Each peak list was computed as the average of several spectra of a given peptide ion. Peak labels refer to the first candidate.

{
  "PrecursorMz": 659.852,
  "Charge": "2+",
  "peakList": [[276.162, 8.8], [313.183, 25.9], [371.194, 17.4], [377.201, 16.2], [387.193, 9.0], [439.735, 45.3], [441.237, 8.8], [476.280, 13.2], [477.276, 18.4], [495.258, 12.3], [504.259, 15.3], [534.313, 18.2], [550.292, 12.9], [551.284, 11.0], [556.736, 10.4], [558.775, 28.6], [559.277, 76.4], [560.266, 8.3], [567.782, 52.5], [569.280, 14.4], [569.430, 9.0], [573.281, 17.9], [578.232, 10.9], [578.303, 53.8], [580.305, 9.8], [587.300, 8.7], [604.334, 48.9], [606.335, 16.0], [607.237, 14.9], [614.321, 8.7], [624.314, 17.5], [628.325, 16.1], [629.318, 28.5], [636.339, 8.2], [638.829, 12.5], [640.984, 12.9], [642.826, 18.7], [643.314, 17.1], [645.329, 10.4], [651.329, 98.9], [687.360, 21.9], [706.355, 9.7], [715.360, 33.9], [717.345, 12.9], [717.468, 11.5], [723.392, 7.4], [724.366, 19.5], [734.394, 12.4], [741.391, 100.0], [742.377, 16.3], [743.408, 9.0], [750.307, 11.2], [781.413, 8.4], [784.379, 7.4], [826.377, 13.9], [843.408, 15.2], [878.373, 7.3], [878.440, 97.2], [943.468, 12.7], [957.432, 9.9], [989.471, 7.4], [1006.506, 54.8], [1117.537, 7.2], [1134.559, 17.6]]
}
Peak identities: y6 = 741.391 | precursor-NH3++ = 651.329 | y7 = 878.440 | y9-NH3++ = 559.277 | y8 = 1006.506 | b5 = 578.303 | y9++ = 567.782 | y5 = 604.334 | y7++ = 439.735 | b6 = 715.360 | y9-H2O++ = 558.775 | b3 = 313.183 | a6 = 687.360 | y6-NH3 = 724.366 | y9 = 1134.559 | y10++ = 624.314 | y6++ = 371.194 | y3 = 377.201 | b7 = 843.408 | b7-NH3 = 826.377 | y4 = 476.280 | y2 = 276.162 | b4 = 441.237 | y5-NH3 = 587.300 | y6-H2O = 723.392 | y8-NH3 = 989.471 | y9-NH3 = 1117.537
Top hit: ALQQHHQVTTR
Match confidence: 99%
Runners-up: none close
Calculated mass: 1317.6902 Da

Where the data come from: Taxonomy: Zea mays. Fragmentation method: CID.